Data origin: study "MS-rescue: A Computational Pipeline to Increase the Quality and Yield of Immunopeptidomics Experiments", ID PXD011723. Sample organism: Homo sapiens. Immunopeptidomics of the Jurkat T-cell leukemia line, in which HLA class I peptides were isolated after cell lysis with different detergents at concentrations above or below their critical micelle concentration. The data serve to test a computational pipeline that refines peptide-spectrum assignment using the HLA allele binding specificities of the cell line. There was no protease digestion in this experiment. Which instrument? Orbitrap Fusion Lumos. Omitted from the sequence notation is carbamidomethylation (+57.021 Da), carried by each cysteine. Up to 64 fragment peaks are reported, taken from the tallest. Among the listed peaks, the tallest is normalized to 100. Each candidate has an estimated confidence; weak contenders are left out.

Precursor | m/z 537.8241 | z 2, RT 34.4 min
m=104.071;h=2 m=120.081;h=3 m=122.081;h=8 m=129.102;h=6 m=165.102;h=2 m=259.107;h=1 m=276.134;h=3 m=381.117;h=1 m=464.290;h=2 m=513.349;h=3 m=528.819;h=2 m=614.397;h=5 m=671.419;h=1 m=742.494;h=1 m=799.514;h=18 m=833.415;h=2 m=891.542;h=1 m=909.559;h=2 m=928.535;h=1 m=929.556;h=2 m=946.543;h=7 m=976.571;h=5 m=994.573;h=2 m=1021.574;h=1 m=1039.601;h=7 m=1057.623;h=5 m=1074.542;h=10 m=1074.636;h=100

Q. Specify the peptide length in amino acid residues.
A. 9 residues long.

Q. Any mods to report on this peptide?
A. No reportable modification.

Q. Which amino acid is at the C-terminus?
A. Lysine, written K.

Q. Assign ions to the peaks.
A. y4 at 513.349; y5 at 614.397; y6 at 742.494; y7 at 799.514; y8 2+ at 464.290; b2 at 276.134; b8 at 928.535; y1-H2O at 129.102; y8-H2O at 909.559; b2-NH3 at 259.107; precursor-H2O 2+ at 528.819; precursor at 1074.636; immonium F at 120.081

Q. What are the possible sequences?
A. FQGKTPLRK
Probability correct: 99%

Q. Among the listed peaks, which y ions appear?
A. y4, y5, y6, y7 and y8.